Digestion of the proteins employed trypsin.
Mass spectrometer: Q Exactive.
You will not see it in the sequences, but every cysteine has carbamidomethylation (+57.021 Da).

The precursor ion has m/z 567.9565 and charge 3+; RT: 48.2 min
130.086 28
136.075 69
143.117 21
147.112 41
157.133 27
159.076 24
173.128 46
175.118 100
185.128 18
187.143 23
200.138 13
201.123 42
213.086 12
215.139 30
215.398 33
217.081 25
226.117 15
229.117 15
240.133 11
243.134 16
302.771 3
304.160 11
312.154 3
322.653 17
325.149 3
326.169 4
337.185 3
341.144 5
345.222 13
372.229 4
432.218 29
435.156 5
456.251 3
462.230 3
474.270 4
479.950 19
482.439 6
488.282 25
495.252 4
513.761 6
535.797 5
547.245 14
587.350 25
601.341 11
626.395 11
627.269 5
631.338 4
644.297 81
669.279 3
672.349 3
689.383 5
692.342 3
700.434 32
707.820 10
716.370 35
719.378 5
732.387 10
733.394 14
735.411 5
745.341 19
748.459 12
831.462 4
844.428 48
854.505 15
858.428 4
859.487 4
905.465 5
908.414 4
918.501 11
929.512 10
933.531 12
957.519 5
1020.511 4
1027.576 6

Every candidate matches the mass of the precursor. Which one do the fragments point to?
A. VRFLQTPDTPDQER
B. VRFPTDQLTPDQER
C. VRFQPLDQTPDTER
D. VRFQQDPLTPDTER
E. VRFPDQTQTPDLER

VRFPTDQLTPDQER (B).

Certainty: confident
Assignments:
y_1: 175.118
y_2: 304.160
y_5^2: 322.653
int PDQ: 341.144
y_3: 432.218
y_4: 547.245
b_5: 601.341
y_5-NH3: 627.269
y_5: 644.297
b_6: 716.370
y_6: 745.341
b_7: 844.428
y_7: 858.428
a_8: 929.512
b_8: 957.519